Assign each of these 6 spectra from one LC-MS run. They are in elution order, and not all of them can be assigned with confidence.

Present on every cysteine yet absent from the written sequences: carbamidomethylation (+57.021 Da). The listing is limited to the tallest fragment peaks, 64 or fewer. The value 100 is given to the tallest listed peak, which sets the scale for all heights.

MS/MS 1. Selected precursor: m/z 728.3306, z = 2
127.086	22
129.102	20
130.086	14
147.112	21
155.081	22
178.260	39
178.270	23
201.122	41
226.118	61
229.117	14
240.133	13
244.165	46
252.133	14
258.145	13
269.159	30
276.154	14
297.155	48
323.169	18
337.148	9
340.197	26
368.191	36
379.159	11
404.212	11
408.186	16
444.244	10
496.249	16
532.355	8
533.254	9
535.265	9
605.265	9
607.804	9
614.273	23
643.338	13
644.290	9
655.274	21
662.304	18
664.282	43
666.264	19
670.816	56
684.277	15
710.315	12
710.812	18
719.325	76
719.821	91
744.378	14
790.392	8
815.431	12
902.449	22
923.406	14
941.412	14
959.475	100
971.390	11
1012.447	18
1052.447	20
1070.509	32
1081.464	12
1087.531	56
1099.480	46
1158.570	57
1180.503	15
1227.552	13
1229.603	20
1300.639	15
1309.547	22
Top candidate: DLQSAEKEEQEK with a sodium ion in place of a proton (+21.982 Da); the site is not settled
Confidence: good
What each peak is:
129.10: y1-H2O
130.09: y1-NH3
147.11: y1
201.12: a2
229.12: b2
258.15: y2-H2O
276.15: y2
404.21: y3
533.25: y4
605.27: y10-H2O++
614.27: y10++
644.29: y5-H2O
655.27: b11++
666.26: b6
670.82: y11++
719.33: precursor-H2O++
719.82: precursor-NH3++
790.39: y6
923.41: b8
941.41: y7
1012.45: y8
1052.45: b9
1081.46: y9-H2O
1099.48: y9
1180.50: b10
1227.55: y10
1309.55: b11

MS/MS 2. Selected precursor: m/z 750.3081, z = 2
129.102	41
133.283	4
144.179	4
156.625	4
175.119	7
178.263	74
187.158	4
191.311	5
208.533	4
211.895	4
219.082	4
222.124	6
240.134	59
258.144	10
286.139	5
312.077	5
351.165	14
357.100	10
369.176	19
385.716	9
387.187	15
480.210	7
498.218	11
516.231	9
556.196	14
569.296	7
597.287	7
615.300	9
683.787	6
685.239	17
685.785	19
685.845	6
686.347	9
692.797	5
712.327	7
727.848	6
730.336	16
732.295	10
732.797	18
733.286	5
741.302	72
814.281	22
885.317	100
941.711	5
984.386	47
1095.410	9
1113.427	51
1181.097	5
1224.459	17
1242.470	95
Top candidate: EKEEVAEEAQSGGD plus a sodium ion in place of a proton (+21.982 Da), site not determined
Confidence: good
What each peak is:
240.13: b2-H2O
258.14: b2
357.10: y4
369.18: b3-H2O
387.19: b3
498.22: b4-H2O
516.23: b4
556.20: y6
597.29: b5-H2O
615.30: b5
685.24: y7
685.79: y13++
741.30: precursor-H2O++
814.28: y8
885.32: y9
984.39: y10
1095.41: y11-H2O
1113.43: y11
1224.46: y12-H2O
1242.47: y12

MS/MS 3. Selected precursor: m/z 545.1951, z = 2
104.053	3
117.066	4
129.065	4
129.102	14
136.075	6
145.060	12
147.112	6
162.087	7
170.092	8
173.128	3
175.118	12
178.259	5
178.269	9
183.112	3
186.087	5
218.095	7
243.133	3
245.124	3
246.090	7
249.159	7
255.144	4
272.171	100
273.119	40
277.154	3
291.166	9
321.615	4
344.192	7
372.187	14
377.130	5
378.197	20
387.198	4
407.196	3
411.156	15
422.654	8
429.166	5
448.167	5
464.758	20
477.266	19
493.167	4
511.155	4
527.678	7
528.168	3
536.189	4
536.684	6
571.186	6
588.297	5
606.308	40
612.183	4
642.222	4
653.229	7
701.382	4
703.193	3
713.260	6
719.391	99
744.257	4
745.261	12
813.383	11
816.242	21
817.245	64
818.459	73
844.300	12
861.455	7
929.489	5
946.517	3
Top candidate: NMMAACDPR with an aluminium ion in place of three protons (+23.958 Da) (unlocalised)
Confidence: good
What each peak is:
104.05: M immonium
175.12: y1
218.10: a2
246.09: b2
255.14: y2-NH3
272.17: y2
321.62: y5++
377.13: b3
411.16: y3
422.65: y7++
448.17: b4
536.19: precursor-H2O++
536.68: precursor-NH3++
571.19: y4
642.22: y5
713.26: y6
844.30: y7

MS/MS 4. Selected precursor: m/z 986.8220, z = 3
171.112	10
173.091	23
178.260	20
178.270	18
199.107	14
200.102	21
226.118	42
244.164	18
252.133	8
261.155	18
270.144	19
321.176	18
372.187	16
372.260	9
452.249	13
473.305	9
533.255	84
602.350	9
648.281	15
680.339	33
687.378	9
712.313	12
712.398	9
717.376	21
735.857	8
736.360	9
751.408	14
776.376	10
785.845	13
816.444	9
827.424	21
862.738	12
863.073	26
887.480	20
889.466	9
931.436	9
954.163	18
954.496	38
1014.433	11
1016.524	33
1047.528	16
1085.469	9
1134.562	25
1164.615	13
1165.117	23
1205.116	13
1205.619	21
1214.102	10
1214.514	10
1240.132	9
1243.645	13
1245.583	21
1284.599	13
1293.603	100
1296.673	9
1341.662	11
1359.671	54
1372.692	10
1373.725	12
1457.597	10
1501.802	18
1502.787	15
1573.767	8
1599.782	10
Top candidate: no peptide assigned

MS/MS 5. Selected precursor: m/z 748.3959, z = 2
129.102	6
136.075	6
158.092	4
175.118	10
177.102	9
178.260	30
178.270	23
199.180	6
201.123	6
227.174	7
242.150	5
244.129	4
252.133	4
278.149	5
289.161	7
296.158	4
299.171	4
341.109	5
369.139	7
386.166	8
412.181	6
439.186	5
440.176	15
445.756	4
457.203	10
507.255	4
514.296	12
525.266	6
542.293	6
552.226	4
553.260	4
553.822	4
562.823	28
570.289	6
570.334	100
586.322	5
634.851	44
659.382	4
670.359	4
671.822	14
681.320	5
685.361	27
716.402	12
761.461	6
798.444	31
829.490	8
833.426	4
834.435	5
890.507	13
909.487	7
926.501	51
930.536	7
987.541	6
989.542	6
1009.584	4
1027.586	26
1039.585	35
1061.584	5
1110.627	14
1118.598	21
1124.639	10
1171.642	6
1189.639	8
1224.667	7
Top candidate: N(+0.98)GVNALQLDPALNR
Confidence: good
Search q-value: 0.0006
What each peak is:
158.09: y1-NH3
175.12: y1
242.15: internal LQ
244.13: a3
289.16: y2
299.17: internal NAL
369.14: b4-NH3
386.17: b4
440.18: b5-NH3
457.20: b5
542.29: a6
553.26: b6-NH3
570.29: b6
570.33: y5
681.32: b7-NH3
685.36: y6
798.44: y7
926.50: y8
1039.59: y9
1110.63: y10
1224.67: y11

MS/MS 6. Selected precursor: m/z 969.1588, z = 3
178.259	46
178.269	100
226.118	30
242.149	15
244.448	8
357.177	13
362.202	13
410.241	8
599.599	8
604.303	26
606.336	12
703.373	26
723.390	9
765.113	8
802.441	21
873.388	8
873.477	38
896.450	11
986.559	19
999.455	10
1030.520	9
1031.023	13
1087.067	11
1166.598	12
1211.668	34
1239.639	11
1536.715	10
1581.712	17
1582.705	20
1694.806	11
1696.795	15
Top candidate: LQDAFSAIGQNADLDLPQIAVVGGQSAGK with a sodium ion in place of a proton (+21.982 Da) (unlocalised)
Confidence: tentative
What each peak is:
226.12: internal PQ
242.15: b2
357.18: b3
362.20: y4
410.24: internal PQIA
604.30: y7
606.34: y13++
703.37: y8
802.44: y9
873.48: y10
986.56: y11
1030.52: y21++
1031.02: y21++ M+1
1087.07: y22++
1211.67: y13
1239.64: y25++
1581.71: b15
1582.71: b15 M+1
1694.81: b16

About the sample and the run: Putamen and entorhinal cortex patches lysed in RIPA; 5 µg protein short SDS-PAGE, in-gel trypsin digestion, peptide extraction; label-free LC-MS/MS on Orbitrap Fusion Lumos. Sample conditions: organism: Papio (baboon). The protease used was trypsin. Note that the data were acquired on Orbitrap Fusion Lumos with HCD fragmentation.